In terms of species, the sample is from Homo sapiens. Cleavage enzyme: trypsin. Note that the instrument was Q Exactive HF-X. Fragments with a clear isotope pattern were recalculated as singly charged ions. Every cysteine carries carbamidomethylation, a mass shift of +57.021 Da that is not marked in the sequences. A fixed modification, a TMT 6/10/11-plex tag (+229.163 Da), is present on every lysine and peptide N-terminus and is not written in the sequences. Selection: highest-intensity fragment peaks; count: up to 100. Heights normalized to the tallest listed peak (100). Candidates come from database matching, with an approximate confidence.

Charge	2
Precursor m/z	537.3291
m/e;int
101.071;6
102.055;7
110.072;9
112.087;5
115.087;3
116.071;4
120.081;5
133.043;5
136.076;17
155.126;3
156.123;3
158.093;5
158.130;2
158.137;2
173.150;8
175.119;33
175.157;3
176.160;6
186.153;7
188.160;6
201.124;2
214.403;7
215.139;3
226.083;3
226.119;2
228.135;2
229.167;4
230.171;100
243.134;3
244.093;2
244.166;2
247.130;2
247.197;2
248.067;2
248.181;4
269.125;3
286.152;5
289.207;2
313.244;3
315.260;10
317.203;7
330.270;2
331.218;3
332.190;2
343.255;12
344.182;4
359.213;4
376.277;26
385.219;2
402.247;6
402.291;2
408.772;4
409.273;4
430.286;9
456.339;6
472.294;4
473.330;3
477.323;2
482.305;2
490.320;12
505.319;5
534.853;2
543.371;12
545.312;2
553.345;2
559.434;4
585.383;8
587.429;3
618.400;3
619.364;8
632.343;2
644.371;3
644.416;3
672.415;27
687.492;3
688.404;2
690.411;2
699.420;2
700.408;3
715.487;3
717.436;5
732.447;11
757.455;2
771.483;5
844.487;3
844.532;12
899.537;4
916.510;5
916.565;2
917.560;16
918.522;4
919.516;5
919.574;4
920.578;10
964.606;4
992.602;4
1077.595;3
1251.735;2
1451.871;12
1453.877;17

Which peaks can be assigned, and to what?
230.17 (intact tag); 175.12 (y1); 672.42 (b4); 543.37 (b3); 430.29 (b2); 317.20 (b1); 102.06 (immonium E); 402.25 (y3); 101.07 (immonium Q); 158.09 (y1-NH3); 112.09 (immonium R-NH3); 286.15 (y2-NH3); 771.48 (b5); 899.54 (b6); 644.37 (y5); 644.42 (a4); 289.21 (a1); 402.29 (a2); 385.22 (y3-NH3); 757.46 (y6)

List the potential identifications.
SLLEVQR - 95%

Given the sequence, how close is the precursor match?
The theoretical m/z is 537.3295, which gives an error of -0.7 ppm.

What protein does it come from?
Protein moonraker (KIAA0753, Q2KHM9), residues 215 to 221.